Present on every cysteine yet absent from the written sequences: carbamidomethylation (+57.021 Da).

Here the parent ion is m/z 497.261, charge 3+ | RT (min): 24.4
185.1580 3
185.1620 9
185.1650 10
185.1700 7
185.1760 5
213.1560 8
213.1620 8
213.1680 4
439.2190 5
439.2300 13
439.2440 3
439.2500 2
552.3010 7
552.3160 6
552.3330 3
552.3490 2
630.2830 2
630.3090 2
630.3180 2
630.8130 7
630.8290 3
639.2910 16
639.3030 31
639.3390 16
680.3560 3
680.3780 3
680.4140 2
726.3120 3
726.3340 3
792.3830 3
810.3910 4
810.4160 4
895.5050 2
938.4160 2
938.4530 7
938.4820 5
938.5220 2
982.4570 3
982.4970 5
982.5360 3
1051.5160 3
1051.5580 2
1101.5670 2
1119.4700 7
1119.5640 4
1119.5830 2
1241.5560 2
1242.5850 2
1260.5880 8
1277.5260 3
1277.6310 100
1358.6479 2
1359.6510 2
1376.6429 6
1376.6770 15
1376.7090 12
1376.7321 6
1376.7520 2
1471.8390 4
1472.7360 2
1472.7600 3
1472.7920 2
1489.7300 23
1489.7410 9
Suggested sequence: LVSAHSSQQIYTR (99%)
Monoisotopic mass: 1488.7685 Da
Explained intensity: 43%
Cleavages seen: 7 of 12
Measured neutral mass: 1488.761 Da
Residues the ladder does not order: S3-A4, S6-Q8, Y11-R13
Matched peaks: 1277.6310 = y11; 1376.6770 = y12; 439.2300 = y3; 185.1650 = a2; 1260.5880 = y11-NH3; 213.1620 = b2; 630.8130 = y11-NH3^2+; 552.3160 = y4; 982.4970 = y8; 938.4820 = b9; 1119.5640 = y9; 810.4160 = b8; 680.3780 = y5; 1051.5580 = b10; 1359.6510 = y12-NH3; 630.3090 = y11-H2O^2+; 1101.5670 = y9-H2O

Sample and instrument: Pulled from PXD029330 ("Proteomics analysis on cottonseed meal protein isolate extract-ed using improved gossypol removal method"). Sample origin: Gossypium hirsutum. Sample details: material: cottonseed meal protein isolate; treatment: gossypol removal (phosphoric acid in ethanol). Digested with trypsin. The mass spectrometer was TripleTOF 6600.